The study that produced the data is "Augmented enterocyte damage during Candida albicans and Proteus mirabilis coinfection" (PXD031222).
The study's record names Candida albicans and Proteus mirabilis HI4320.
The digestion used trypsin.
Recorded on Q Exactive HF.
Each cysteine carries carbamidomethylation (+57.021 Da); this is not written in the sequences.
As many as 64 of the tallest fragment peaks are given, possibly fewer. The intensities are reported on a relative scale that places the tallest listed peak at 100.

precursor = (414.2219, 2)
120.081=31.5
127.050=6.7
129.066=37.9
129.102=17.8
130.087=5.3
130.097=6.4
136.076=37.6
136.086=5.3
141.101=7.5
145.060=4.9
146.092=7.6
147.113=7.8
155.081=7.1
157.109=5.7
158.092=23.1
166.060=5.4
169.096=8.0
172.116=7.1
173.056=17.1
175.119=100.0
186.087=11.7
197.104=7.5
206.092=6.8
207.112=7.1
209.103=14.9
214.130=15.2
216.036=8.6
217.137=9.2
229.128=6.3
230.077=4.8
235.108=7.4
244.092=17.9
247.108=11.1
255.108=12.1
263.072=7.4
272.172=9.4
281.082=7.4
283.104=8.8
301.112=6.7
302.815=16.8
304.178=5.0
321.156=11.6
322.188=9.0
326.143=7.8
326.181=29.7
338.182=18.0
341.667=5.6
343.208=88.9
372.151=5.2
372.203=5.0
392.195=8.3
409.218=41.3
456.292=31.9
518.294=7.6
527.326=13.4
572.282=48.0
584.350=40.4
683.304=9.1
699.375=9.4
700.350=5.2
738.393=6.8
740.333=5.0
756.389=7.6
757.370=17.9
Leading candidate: AGDGAIPAR 99%
Chemical formula: C34H58N12O12
Share of listed intensity explained: 49%
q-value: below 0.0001
From protein: Peptidyl-prolyl cis-trans isomerase (fklB, B4F285)
Location: 111-119
Organism: Proteus mirabilis
Observed mass: 826.429 Da
Residues the ladder does not order: P7-A8
Annotation: 129.066 b2, 141.101 internal-PA-28, 145.060 internal-GD-28, 157.109 y1-18, 158.092 y1-17, 169.096 internal-PA, 173.056 internal-GD, 175.119 y1, 229.128 y2-17, 230.077 internal-GDG, 244.092 b3, 283.104 b4-18, 301.112 b4, 326.181 y3-17, 343.208 y3, 372.151 b5, 456.292 y4, 527.326 y5, 584.350 y6, 699.375 y7, 738.393 y8-18, 756.389 y8